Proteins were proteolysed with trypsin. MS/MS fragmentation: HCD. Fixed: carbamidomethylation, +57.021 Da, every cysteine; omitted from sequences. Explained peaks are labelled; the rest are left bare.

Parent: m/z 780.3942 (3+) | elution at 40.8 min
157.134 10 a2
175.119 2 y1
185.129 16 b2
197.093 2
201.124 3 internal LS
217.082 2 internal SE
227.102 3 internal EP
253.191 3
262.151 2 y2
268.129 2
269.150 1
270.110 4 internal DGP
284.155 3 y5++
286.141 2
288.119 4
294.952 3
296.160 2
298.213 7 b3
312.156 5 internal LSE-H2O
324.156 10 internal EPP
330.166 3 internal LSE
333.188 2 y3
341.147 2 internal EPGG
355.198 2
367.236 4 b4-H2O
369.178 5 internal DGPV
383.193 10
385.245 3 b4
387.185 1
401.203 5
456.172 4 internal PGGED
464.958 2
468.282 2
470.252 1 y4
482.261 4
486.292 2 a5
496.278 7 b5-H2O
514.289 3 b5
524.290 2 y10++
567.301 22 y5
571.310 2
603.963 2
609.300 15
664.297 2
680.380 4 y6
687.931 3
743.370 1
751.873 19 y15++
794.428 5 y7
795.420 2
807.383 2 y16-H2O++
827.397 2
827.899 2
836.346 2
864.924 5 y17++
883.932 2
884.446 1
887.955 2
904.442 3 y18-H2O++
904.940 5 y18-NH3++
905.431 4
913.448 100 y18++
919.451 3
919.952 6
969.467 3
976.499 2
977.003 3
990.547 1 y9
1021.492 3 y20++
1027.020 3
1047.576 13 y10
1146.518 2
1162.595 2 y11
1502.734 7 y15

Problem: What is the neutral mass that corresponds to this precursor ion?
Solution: By the relation M = (m/z − 1.00728) × 3, M is 2338.161 Da.

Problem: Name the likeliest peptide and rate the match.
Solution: ALLSEPPEPGGEDGPVNLPHASR
Confidence: firm